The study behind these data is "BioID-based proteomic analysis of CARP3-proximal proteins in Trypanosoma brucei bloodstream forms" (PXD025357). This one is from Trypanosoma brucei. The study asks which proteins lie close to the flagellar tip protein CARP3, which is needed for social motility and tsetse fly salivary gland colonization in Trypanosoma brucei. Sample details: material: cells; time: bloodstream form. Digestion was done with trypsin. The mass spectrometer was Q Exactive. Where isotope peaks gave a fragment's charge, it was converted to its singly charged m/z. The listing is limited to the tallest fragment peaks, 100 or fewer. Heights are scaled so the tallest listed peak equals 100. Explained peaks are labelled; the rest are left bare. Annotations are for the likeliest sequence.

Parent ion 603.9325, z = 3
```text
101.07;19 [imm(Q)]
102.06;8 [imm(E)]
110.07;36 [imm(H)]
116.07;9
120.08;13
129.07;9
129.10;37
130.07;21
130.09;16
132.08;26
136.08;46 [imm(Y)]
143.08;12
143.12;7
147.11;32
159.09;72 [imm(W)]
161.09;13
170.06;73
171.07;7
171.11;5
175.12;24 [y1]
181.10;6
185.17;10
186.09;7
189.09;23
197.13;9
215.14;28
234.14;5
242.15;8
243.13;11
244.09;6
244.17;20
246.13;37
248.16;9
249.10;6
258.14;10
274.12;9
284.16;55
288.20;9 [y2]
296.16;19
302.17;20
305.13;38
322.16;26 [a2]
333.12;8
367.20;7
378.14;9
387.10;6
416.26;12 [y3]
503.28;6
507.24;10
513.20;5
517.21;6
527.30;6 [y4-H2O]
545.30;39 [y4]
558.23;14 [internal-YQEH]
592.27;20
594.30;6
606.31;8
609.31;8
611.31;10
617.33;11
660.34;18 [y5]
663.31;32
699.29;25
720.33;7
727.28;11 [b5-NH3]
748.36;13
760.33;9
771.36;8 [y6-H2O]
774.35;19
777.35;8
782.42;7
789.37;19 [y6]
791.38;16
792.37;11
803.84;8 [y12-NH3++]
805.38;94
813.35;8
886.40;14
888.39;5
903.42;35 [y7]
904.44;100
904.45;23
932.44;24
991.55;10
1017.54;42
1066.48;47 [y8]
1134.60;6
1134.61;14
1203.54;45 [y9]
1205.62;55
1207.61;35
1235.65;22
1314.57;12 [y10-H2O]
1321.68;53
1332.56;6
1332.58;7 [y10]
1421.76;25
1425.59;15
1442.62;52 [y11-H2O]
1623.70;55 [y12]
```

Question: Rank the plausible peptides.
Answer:
* WYQEHYNEDEQIR | firm

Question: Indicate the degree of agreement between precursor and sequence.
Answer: The theoretical value, m/z 603.9324, yields a relative error of +0.1 ppm.

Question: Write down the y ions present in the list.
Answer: y1, y2, y3, y4, y5, y6, y7, y8, y9, y10 and y12.

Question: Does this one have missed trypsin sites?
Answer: Count: 0.

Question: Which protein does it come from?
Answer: Acireductone dioxygenase (Fe(2+)-requiring) (Tb04.5D20.430, Q57UT9), residues 174 to 186.